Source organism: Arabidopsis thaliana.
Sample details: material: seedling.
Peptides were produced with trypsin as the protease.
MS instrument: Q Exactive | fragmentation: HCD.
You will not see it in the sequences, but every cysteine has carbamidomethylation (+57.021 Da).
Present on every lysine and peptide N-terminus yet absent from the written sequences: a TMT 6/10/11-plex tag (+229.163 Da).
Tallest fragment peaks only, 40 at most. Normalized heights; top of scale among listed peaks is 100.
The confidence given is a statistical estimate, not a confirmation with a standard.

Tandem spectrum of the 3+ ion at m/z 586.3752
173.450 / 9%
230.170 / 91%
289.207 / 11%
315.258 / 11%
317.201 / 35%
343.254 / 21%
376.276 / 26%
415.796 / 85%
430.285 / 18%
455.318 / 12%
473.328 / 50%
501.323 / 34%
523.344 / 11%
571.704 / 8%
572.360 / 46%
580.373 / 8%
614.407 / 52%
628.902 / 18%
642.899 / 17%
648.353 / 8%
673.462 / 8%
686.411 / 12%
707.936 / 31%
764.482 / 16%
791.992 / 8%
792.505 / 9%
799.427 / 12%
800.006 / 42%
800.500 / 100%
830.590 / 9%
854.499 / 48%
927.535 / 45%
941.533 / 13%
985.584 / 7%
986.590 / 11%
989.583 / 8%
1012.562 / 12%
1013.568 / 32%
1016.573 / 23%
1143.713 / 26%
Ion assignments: tag ion 230.170, a1 315.258, b1 343.254, y1 376.276, y3^2+ 415.796, b2 430.285, y2-H2O 455.318, y2 473.328, b3 501.323, y6^2+ 572.360, parent-H2O^3+ 580.373, b4 614.407, y7^2+ 628.902, b8^2+ 642.899, y9^2+ 707.936, y3 830.590, b7 927.535, y6 1143.713
ID: LSALPTDKPK
Conf.: 0.99
Mods: only the fixed ones | Theoretical neutral mass: 1756.1067 Da | Precursor mass error: -1.7 ppm | Intensity explained: 57% | Observed mass: 1756.104 Da | Order not shown by the fragments: P5-D7